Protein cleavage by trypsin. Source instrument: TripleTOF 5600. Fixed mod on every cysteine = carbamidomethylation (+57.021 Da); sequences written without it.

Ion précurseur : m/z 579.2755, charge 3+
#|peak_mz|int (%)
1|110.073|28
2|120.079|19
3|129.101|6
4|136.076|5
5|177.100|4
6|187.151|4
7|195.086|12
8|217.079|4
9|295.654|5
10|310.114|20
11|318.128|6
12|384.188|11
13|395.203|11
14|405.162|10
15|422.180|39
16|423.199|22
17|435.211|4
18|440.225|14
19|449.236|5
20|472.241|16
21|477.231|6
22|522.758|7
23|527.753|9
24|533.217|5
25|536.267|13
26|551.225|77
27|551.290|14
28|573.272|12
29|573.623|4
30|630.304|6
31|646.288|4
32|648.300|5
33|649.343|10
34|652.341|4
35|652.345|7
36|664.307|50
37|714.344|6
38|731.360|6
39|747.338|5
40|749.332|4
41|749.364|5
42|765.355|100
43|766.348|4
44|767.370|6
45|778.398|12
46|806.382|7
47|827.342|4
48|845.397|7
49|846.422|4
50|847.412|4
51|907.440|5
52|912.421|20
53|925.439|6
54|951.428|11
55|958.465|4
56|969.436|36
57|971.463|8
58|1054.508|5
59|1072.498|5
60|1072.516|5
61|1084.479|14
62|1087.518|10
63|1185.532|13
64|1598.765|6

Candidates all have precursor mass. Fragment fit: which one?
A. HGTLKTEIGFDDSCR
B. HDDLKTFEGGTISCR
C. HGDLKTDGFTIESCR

Option C, HGDLKTDGFTIESCR. Matched b and y fragment ions: 4 for A, 2 for B and 18 for C.

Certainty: 99%
Peak identities: y3 422.18; y4 551.23; y5 664.31; y6 765.36; y7 912.42; y8 969.44; y9 1084.48; y10 1185.53; y14 1598.77; b2 195.09; b3 310.11; b4 423.20; b5 551.29; b6 652.34; b7 767.37; b7 2+ 384.19; b9 971.46; b10 1072.50; y2-NH3 318.13; y3-NH3 405.16; y4-H2O 533.22; y5-H2O 646.29; y6-H2O 747.34; y8-H2O 951.43; y11-H2O 2+ 648.30; b7-H2O 749.36; b8-H2O 806.38; b9-H2O 2+ 477.23; b10-H2O 1054.51; b10-H2O 2+ 527.75; a4 395.20; p-H2O 3+ 573.27; immonium H 110.07; immonium F 120.08